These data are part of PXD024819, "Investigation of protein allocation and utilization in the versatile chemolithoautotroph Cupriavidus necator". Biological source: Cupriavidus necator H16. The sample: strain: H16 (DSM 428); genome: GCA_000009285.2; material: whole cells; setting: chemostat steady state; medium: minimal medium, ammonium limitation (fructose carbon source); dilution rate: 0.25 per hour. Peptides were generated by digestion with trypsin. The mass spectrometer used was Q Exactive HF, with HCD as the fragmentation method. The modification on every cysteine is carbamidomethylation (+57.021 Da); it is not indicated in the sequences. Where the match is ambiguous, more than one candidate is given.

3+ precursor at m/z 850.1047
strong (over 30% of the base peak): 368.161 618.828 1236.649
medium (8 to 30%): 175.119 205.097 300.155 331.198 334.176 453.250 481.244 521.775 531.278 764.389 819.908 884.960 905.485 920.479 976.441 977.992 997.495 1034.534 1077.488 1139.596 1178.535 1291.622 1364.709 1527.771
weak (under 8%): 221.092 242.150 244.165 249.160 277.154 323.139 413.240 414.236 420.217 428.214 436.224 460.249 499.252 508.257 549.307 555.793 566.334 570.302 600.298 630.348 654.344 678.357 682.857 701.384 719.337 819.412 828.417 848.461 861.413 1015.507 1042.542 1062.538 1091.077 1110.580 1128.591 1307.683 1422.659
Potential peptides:
  FGYLLDALQYGAPPHGGLAFGLDR | secure
Monoisotopic mass: 2547.2910 Da | Precursor error: +0.5 ppm | Share of listed intensity explained: 72% | Bond coverage: 18 of 23 | Source protein: Aspartate--tRNA(Asp/Asn) ligase (aspS, Q0KEG8) | Position in protein: 524-547 | Taxon: Cupriavidus necator | Precursor neutral mass: 2547.292 Da | Stretches of unproven order: F1-G2, G17-L18, A19-F20, G21-D23
Fragment assignments:
mz,ion
618.828,y12^2
1236.649,y12
368.161,b3
977.992,y19^2
1034.534,y20^2
1139.596,y11
521.775,y10^2
905.485,y9
764.389,y15^2
1364.709,y14
819.908,y16-NH3^2
453.250,y9^2
1527.771,y15
884.960,y17^2
481.244,b4
920.479,y18^2
334.176,int. GYL
300.155,int. LDA
175.119,y1
205.097,b2
1042.542,y10
828.417,y16^2
682.857,y14^2
242.150,int. LQ
848.461,y8
570.302,y11^2
1091.077,y21^2
249.160,int. YL-CO
460.249,y4
1307.683,y13
277.154,int. YL
678.357,y6
428.214,int. DALQ
654.344,y13^2
819.412,y16-H2O^2
221.092,int. GY
413.240,int. LLDA